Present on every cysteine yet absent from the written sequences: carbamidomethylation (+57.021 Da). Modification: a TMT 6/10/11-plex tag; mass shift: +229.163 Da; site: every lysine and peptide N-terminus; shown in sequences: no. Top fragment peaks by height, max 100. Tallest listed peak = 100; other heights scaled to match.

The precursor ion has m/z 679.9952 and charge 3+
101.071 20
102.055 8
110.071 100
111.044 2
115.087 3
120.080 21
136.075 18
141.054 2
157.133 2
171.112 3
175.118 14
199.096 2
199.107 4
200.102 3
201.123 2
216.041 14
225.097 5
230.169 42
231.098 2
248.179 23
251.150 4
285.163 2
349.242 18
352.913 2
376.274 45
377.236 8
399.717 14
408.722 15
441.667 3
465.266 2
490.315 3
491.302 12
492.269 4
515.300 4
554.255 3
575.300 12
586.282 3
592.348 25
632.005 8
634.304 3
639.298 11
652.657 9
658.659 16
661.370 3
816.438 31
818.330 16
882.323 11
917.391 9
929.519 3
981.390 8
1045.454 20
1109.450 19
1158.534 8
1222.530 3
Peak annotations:
- 376.27: y1 +K
- 491.30: y2 +D
- 592.35: y3 +T
- 816.44: y5 +HS
- 408.72: y5++
- 929.52: y6 +L
- 465.27: y6++
- 377.24: b1 +F
- 639.30: b3 +M(+15.99)D
- 882.32: b4 +Y(+79.97)
- 981.39: b5 +V
- 1109.45: b6 +Q
- 1222.53: b7 +L
- 661.37: y4-H2O
- 399.72: y5-H2O++
- 575.30: b3-CH4SO
- 818.33: b4-CH4SO
- 917.39: b5-CH4SO
- 1045.45: b6-CH4SO
- 1158.53: b7-CH4SO
- 349.24: a1
- 658.66: p-CH4SO+++
- 225.10: internal HS
- 251.15: internal LH
- 101.07: imm(Q)
- 110.07: imm(H)
- 120.08: imm(F)
- 136.08: imm(Y)
- 216.04: imm(Y(ph))
- 230.17: whole tag
Interpretation: FM(+15.99)DY(+79.97)VQLHSTDK
How sure: 99%
Calculated mass: 2036.9684 Da | Matched intensity: 82% | Bond coverage: 9 of 11 | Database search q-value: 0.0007 | Protein's organism: Mus musculus

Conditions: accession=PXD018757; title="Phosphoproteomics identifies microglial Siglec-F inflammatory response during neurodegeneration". Source organism: Mus musculus. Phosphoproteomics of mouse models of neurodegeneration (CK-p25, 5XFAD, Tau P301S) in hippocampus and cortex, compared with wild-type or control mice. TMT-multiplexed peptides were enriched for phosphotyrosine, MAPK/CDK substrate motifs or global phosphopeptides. Sample conditions: method: TMT labelled, phosphopeptide enrichment, LC-MS/MS; extract: phosphotyrosine enrichment. Proteins were digested with trypsin. The technique used to fragment the peptides was HCD.